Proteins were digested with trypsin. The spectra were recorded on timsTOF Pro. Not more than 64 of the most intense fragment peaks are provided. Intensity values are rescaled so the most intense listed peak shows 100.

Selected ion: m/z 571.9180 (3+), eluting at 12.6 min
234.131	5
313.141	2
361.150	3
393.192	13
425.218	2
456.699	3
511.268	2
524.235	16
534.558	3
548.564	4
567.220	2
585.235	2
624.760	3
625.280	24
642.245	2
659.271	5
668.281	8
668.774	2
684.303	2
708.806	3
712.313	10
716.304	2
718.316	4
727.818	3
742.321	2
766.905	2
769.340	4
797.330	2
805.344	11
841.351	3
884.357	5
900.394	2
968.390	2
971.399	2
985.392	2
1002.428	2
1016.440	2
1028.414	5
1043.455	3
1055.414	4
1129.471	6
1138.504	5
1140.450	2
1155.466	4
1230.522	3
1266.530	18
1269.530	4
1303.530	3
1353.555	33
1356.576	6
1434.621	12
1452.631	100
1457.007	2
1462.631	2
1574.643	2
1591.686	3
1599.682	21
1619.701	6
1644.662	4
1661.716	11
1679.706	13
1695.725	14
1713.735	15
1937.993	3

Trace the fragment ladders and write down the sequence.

The uncharged mass of the precursor at m/z 571.9180 (3+) is 1712.732 Da.

y ions in order from the C-terminus, measured from water plus a proton (19.018):
y(n) 393.192: +374.174 = a gap that this step does not resolve
y(n) 524.235: +131.043 = M
y(n) 625.280: +101.045 = T
y(n) 712.313: +87.033 = S
y(n) 769.340: +57.027 = G
y(n) 884.357: +115.017 = D
y(n) 971.399: +87.042 = S
y(n) 1028.414: +57.015 = G
y(n) 1129.471: +101.057 = T
y(n) 1266.530: +137.059 = H
y(n) 1353.555: +87.025 = S
y(n) 1452.631: +99.076 = V
y(n) 1599.682: +147.051 = F
Intact peptide (MH+) less the final y ion: 114.06 = N

These singly charged ions give only part of the sequence: NFVSHTGSDGSTM(374.174 Da).

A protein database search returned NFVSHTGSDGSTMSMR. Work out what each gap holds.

374.174 = SMR (calculated 374.174)
The whole peptide comes to 1712.725 Da, against 1712.732 measured.

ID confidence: confident, 99%
Identified fragments: {"y5^2+": 313.141, "y3": 393.192, "int. VSHT": 425.218, "y4": 524.235, "y12-18^2+": 624.760, "y5": 625.280, "y13-18^2+": 668.281, "y13-17^2+": 668.774, "y6": 712.313, "y7": 769.340, "y8": 884.357, "y9": 971.399, "b10-17": 985.392, "b10": 1002.428, "y10": 1028.414, "y11": 1129.471, "y12": 1266.530, "b13-18": 1303.530, "y13": 1353.555, "y14-18": 1434.621, "y14": 1452.631, "y15": 1599.682, "parent": 1713.735}